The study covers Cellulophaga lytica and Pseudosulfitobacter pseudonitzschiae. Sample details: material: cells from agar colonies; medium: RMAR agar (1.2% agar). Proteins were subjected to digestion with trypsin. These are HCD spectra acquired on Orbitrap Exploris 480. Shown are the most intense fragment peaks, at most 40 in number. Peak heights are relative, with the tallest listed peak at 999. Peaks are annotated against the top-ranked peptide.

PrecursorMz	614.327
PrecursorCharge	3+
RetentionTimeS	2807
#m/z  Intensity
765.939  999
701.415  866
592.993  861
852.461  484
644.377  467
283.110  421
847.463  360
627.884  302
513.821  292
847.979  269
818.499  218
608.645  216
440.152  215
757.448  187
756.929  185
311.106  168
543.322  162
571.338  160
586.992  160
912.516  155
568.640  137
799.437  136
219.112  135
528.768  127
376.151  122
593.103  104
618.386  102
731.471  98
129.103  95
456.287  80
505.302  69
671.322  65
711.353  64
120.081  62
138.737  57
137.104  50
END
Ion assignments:
* 120.08 = F immonium
* 283.11 = a2
* 311.11 = b2
* 376.15 = b3-CH4SO
* 440.15 = b3
* 456.29 = y4
* 505.30 = y9-NH3 2+
* 513.82 = y9 2+
* 543.32 = y5
* 571.34 = y10 2+
* 592.99 = precursor-CH4SO 3+
* 608.65 = precursor-NH3 3+
* 627.88 = y11 2+
* 644.38 = y6
* 701.42 = y12 2+
* 756.93 = y13-H2O 2+
* 757.45 = y7
* 765.94 = y13 2+
* 847.46 = y14 2+
Best hit: M[+15.9949]YEFLDRLITSALPR (confident)
Matched intensity: 72%
Backbone bonds with an ion: 10 of 14
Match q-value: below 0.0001
Organism: Cellulophaga lytica
Likely co-fragmented peptide: IKVESAGNLLSLISGITK (3+), giving y6 618.39, y7 731.47, y8 818.50, b9 912.52